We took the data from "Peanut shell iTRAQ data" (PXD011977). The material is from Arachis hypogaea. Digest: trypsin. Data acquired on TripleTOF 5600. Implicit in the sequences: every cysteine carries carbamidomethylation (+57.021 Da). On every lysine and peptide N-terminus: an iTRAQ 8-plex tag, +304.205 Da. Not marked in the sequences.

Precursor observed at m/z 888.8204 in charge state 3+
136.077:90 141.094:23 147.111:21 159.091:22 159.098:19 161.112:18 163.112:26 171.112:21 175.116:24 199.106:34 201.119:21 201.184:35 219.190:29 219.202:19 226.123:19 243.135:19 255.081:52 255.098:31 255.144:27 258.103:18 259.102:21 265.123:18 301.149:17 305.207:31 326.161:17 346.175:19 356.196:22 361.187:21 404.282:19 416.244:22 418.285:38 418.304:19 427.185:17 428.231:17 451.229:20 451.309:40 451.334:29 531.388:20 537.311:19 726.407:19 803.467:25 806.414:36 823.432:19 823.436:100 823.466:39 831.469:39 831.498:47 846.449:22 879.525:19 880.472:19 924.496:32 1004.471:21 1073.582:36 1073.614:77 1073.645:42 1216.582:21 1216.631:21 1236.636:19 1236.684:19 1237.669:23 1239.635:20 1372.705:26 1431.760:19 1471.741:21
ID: ILGNEIEYLVEYTPPQQPTR
Assignment confidence: 0.90
Modified residues: only the fixed ones
Elemental formula: C114[13C]7H190N29[15N]O37
Calculated mass: 2663.4113 Da
Cleavages seen: 10 of 19
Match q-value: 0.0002
From protein: Mitochondrial glycoprotein (Ahy_B06g085656, A0A444YV84)
Position in protein: 66-85
Taxon: Arachis hypogaea
Observed mass: 2663.439 Da
Residues the ladder does not order: G3-E5, I6-E7, L9-V10, E11-Y12, P15-T19
Interpreted peaks:
136.077 90 Y immonium
141.094 23 unknown
147.111 21 unknown
159.091 22 unknown
159.098 19 unknown
161.112 18 unknown
163.112 26 unknown
171.112 21 unknown
175.116 24 y1
199.106 34 unknown
201.119 21 unknown
201.184 35 unknown
219.190 29 unknown
219.202 19 unknown
226.123 19 unknown
243.135 19 unknown
255.081 52 unknown
255.098 31 unknown
255.144 27 unknown
258.103 18 unknown
259.102 21 unknown
265.123 18 unknown
301.149 17 unknown
305.207 31 unknown
326.161 17 unknown
346.175 19 unknown
356.196 22 y3-NH3
361.187 21 unknown
404.282 19 unknown
416.244 22 unknown
418.285 38 unknown
418.304 19 b1
427.185 17 unknown
428.231 17 unknown
451.229 20 PPQQ internal
451.309 40 unknown
451.334 29 unknown
531.388 20 b2
537.311 19 unknown
726.407 19 y6
803.467 25 unknown
806.414 36 y7-NH3
823.432 19 unknown
823.436 100 y7
823.466 39 unknown
831.469 39 unknown
831.498 47 b5
846.449 22 unknown
879.525 19 unknown
880.472 19 unknown
924.496 32 y8
1004.471 21 unknown
1073.582 36 unknown
1073.614 77 b7
1073.645 42 unknown
1216.582 21 y10
1216.631 21 unknown
1236.636 19 unknown
1236.684 19 b8
1237.669 23 unknown
1239.635 20 unknown
1372.705 26 unknown
1431.760 19 unknown
1471.741 21 unknown